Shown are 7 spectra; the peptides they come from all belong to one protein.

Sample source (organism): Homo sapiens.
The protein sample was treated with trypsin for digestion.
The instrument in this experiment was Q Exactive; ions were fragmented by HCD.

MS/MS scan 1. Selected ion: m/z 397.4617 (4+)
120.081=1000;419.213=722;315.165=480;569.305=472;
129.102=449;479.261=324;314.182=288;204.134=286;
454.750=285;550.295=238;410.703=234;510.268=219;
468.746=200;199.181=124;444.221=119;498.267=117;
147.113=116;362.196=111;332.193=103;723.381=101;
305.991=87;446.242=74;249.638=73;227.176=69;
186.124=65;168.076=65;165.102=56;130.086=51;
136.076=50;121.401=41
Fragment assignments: 147.113 [y1], 204.134 [y2], 332.193 [y3], 479.261 [y4], 550.295 [y5], 723.381 [b6], 362.196 [b6^2], 419.213 [b7^2], 468.746 [b8^2], 129.102 [y1-18], 130.086 [y1-17], 186.124 [y2-18], 314.182 [y3-18], 315.165 [y3-17], 410.703 [b7-17^2], 510.268 [b9-18^2], 120.081 [F immonium]
Likeliest peptide: KSEQLHNVTAFQGK
Chance of being right: 0.99

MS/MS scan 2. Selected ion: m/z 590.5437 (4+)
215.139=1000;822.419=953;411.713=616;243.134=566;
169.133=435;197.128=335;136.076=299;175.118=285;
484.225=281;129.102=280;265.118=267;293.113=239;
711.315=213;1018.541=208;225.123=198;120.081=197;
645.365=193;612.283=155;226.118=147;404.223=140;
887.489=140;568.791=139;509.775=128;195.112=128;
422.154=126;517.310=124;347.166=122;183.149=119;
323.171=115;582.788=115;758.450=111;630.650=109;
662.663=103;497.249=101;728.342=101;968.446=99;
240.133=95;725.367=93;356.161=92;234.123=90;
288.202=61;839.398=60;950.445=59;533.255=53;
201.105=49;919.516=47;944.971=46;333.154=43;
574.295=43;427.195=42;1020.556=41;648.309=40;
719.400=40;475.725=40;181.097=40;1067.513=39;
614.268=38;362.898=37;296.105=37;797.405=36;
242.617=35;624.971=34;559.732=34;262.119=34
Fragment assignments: 175.118 [y1], 347.166 [y3], 484.225 [y4], 242.617 [y4^2], 612.283 [y5], 725.367 [y6], 822.419 [y7], 411.713 [y7^2], 1018.541 [y9], 509.775 [y9^2], 574.295 [y10^2], 944.971 [y17^2], 662.663 [y18^3], 497.249 [y18^4], 243.134 [b2], 225.123 [b2-18], 356.161 [b3-18], 215.139 [a2], 169.133 [internal-PV-28], 195.112 [internal-PP], 197.128 [internal-PV], 226.118 [internal-PQ], 323.171 [internal-PPQ], 648.309 [internal-PLQHGD]
Likeliest peptide: ELMPPQAGMEKEPVPLQHGDR
Chance of being right: 0.99
Probable second peptide in the scan: YEELQITAGR/2 at m/z 590.30, with 293.113 [b2], 404.223 [y4], 422.154 [b3], 517.310 [y5], 645.365 [y6], 758.450 [y7], 887.489 [y8]

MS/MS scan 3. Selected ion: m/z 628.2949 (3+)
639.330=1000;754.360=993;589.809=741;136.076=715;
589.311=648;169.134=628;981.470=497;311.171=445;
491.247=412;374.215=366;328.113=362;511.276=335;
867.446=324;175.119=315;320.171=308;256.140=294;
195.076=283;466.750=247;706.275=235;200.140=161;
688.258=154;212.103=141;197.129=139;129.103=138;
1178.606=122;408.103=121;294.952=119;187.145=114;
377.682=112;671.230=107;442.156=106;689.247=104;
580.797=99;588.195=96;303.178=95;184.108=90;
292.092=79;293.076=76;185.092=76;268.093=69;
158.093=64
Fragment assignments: 175.119 [y1], 303.178 [y2], 374.215 [y3], 511.276 [y4], 256.140 [y4^2], 639.330 [y6], 320.171 [y6^2], 754.360 [y7], 377.682 [y7^2], 867.446 [y8], 491.247 [y9^2], 589.311 [y11^2], 212.103 [b2], 442.156 [b4], 706.275 [b6], 158.093 [y1-17], 580.797 [y11-17^2], 195.076 [b2-17], 588.195 [b5-17], 688.258 [b6-18], 689.247 [b6-17], 184.108 [a2], 169.134 [internal-PV-28], 197.129 [internal-PV], 311.171 [internal-PVN], 328.113 [internal-PDD], 136.076 [Y immonium], 589.809 [y11^2 M+1]
Likeliest peptide: NPDDYTPVNIDGAHAQR
Chance of being right: 0.99

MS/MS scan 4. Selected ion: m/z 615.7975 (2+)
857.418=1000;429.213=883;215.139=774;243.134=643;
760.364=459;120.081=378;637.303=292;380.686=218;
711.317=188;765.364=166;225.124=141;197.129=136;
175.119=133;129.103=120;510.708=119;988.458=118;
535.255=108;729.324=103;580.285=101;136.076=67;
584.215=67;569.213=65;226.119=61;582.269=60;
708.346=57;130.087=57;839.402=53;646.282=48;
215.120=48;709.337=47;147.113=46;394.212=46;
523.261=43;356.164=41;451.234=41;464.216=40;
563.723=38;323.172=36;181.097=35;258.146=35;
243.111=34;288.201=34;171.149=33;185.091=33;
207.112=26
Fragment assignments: 147.113 [y1], 464.216 [y4], 535.255 [y5], 760.364 [y7], 380.686 [y7^2], 857.418 [y8], 429.213 [y8^2], 988.458 [y9], 243.134 [b2], 129.103 [y1-18], 130.087 [y1-17], 258.146 [y2-18], 646.282 [y6-17], 839.402 [y8-18], 225.124 [b2-18], 356.164 [b3-18], 215.139 [a2], 226.119 [internal-PQ], 323.172 [internal-PPQ], 394.212 [internal-PPQA], 582.269 [internal-PPQAGM]
Likeliest peptide: ELMPPQAGMEK
Chance of being right: 0.99

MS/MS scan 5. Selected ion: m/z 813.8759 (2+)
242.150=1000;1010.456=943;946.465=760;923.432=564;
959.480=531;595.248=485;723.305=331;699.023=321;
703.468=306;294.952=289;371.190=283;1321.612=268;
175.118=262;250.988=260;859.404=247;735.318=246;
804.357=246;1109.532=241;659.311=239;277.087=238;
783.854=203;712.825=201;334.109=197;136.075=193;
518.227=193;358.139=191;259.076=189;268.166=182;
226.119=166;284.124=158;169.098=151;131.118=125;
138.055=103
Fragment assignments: 175.118 [y1], 595.248 [y5], 723.305 [y6], 923.432 [y8], 1010.456 [y9], 1109.532 [y10], 242.150 [b2], 371.190 [b3], 518.227 [b4], 659.311 [y6-64], 259.076 [internal-EM(ox)-18], 277.087 [internal-EM(ox)]
Likeliest peptide: LQEM(ox)VSSIQASM(ox)DR
Chance of being right: 0.99

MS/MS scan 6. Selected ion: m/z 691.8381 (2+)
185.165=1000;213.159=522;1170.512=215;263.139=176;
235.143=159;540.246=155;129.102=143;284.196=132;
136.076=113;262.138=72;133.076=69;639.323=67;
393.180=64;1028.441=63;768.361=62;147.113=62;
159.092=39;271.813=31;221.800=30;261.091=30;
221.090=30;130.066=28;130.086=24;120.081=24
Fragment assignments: 147.113 [y1], 262.138 [y2], 393.180 [y3], 540.246 [y4], 639.323 [y5], 768.361 [y6], 1028.441 [y8], 1170.512 [y10], 213.159 [b2], 284.196 [b3], 129.102 [y1-18], 130.086 [y1-17], 185.165 [a2], 261.091 [internal-ME], 120.081 [F immonium]
Likeliest peptide: LVAAMEEVFMDK
Chance of being right: 0.99

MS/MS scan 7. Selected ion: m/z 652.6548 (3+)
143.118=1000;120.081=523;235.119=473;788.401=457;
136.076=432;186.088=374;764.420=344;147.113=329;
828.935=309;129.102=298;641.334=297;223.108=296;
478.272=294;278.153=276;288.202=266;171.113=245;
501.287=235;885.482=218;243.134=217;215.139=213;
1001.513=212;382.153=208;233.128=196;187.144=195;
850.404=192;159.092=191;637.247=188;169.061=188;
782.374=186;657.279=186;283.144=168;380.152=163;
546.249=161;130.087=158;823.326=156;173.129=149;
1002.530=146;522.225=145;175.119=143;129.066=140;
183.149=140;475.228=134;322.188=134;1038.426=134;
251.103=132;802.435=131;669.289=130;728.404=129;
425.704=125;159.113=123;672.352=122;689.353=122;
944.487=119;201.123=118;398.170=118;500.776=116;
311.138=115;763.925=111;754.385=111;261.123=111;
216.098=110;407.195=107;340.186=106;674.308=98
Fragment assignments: 147.113 [y1], 278.153 [y2], 478.272 [y4], 641.334 [y5], 788.401 [y6], 944.487 [y8], 1001.513 [y9], 171.113 [b2], 129.102 [y1-18], 130.087 [y1-17], 143.118 [a2], 382.153 [internal-PHM(ox)], 398.170 [internal-FYS], 657.279 [internal-PHM(ox)FQ], 120.081 [F immonium], 136.076 [Y immonium]
Likeliest peptide: GLPHM(ox)FQQGGVFYSIMK
Chance of being right: 0.99

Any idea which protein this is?
Deubiquitinating protein VCPIP1 (VCPIP1, Q96JH7).

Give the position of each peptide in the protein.
LVAAMEEVFMDK (413-424), NPDDYTPVNIDGAHAQR (659-675), ELMPPQAGMEK (825-835), ELMPPQAGMEKEPVPLQHGDR (825-845), GLPHMFQQGGVFYSIMK (913-929), KSEQLHNVTAFQGK (1015-1028), LQEMVSSIQASMDR (1109-1122).

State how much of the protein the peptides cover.
8% (95 of 1222 residues).